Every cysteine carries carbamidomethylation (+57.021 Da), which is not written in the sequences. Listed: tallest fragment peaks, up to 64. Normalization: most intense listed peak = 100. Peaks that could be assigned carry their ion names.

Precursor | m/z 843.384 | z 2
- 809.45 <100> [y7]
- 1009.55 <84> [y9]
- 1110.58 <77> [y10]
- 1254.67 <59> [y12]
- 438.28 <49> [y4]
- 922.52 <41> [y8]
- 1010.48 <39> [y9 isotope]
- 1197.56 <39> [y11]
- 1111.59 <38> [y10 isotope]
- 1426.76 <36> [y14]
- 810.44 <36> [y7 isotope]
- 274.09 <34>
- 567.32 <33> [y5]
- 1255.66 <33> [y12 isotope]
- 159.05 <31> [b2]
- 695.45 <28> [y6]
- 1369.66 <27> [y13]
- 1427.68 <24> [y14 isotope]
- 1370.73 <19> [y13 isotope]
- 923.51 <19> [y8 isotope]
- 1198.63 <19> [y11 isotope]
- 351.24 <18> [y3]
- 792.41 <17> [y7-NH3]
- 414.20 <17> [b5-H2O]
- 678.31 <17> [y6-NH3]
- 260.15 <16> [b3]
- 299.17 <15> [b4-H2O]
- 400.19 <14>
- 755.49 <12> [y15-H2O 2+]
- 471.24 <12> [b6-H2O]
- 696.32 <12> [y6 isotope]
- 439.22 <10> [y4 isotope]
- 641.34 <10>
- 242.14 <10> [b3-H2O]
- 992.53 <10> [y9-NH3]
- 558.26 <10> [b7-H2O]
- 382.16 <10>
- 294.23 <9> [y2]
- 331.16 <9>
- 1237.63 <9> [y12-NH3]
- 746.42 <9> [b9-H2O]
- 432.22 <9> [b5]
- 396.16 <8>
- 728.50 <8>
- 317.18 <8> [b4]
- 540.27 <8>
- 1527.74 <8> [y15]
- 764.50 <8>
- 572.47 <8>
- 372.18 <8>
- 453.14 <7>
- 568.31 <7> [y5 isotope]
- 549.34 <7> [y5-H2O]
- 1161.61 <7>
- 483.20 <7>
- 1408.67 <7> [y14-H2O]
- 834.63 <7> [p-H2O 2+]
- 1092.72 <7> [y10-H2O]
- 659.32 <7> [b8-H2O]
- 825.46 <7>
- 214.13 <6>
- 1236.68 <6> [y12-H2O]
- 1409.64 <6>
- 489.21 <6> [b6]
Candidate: SATGDGSTSINQESGFK (prob. 99%)
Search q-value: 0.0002
Measured neutral mass: 1684.753 Da

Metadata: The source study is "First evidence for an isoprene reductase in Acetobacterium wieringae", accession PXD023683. An anaerobic enrichment culture dominated by Acetobacterium wieringae (with a minor Comamonas sp.) was grown on H2/bicarbonate with or without isoprene to find proteins involved in isoprene reduction to methylbutene. Label-free comparative metaproteomics of replicate cultures from both conditions was combined with metagenome-assembled genomes. The sample: organism: enrichment culture (Acetobacterium wieringae and Comamonas sp.); material: cells; medium: H2/bicarbonate minimal medium; treatment: isoprene; time: 10 days. Digestion protease: trypsin. The fragmentation method was HCD, and the measurements were made on Orbitrap Fusion Lumos. The fragment scans are low resolution (about ±0.5 m/z).